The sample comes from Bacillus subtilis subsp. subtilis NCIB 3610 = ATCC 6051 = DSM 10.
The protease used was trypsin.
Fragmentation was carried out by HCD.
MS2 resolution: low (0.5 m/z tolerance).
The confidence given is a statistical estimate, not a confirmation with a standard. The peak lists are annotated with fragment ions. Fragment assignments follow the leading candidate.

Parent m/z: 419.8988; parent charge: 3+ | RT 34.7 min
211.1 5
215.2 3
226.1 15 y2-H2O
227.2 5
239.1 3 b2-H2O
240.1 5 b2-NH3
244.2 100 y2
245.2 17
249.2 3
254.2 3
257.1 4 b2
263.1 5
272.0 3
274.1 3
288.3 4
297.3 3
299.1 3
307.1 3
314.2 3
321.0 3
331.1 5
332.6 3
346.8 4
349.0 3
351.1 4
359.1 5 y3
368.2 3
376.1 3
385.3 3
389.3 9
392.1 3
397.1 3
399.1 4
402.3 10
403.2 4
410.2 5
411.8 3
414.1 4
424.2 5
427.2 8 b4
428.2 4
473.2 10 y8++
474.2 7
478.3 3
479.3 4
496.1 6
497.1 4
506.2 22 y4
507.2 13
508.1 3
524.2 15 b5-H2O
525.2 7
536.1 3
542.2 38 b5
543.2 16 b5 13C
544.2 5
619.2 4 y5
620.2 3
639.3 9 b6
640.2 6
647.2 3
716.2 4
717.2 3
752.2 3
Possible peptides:
1) KQGLDPIFDPK (prob. 99%)
Precursor mass error: -1.5 ppm
Bonds covered: 8 of 10
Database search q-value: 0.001
Source protein: Putative sodium/proton-dependent alanine carrier protein YrbD (yrbD, O32060)
Neutral mass: 1256.675 Da
Order not fixed by the main ion series: K1-Q2, P10-K11